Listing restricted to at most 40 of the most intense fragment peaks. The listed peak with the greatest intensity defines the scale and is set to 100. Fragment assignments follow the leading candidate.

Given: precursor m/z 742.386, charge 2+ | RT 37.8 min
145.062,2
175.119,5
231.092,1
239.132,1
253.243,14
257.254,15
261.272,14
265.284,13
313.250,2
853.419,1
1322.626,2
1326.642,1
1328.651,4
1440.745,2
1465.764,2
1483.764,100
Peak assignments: 175.12 is y1, 853.42 is b6, 1483.76 is precursor
Interpretation: [TMTpro]-SSGSTESGAGAIR
Confidence: 60%
Measured neutral mass: 1482.757 Da

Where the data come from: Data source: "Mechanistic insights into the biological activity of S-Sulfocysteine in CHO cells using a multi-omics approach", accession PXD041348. The sample under study is from Cricetulus griseus. Conditions of this sample: run type: fraction series; strain: CHO-K1 GS; material: cells; extract: tryptic peptides, high pH reversed-phase fraction; fraction: fraction 1. Cleavage enzyme: trypsin. Instrument: timsTOF Pro.